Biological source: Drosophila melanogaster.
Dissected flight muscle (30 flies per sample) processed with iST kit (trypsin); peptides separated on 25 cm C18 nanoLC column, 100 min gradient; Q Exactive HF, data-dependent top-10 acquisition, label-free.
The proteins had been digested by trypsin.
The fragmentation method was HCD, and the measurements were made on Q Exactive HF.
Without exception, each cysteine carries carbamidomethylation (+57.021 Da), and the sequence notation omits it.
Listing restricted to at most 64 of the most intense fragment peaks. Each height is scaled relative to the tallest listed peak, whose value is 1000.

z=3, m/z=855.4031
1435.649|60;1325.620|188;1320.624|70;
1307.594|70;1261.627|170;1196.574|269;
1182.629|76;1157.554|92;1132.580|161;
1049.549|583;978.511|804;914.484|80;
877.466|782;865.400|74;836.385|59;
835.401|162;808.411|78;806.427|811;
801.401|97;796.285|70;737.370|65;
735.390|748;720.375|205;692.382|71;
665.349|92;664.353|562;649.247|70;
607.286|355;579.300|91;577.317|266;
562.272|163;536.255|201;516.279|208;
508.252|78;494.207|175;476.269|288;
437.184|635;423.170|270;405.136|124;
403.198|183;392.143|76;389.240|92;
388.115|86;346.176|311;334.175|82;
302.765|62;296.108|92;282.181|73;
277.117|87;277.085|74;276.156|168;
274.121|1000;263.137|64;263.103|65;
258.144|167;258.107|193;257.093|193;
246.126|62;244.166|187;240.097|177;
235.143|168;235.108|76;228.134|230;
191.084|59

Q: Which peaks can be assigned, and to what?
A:
274.12  b(2)
806.43  y(8)
978.51  y(10)
877.47  y(9)
735.39  y(7)
437.18  b(3)
1049.55  y(11)
664.35  y(6)
607.29  b(5)
476.27  y(4)
423.17  internal-CYV
1196.57  y(12)
577.32  y(5)
516.28  y(11)-H2O^2
720.38  b(6)
536.26  b(4)
258.11  internal-EQ
1325.62  y(13)
240.10  internal-EQ-H2O
494.21  internal-CYVA
1261.63  y(13)-CH4SO
235.14  internal-YV-CO
276.16  y(2)
258.14  y(2)-H2O
835.40  b(7)
1132.58  y(12)-CH4SO
389.24  y(3)
579.30  a(5)
277.12  internal-FE
334.18  internal-YVA
392.14  internal-DFE
235.11  internal-DF-CO
865.40  y(16)^2
277.09  internal-EM(+15.99)
692.38  a(6)
263.10  internal-DF
263.14  internal-YV
246.13  a(2)

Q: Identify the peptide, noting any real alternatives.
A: LCYVALDFEQEM(+15.99)ATAAASTSLEK - confident, 99%

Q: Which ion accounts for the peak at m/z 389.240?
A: The annotation at m/z 389.240 is y(3), which stands for the last 3 residues (LEK), charge 1+.

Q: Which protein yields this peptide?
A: Actin-87E (Act87E, P10981), residues 217 to 239; the same sequence is also encoded elsewhere (other genes: 5).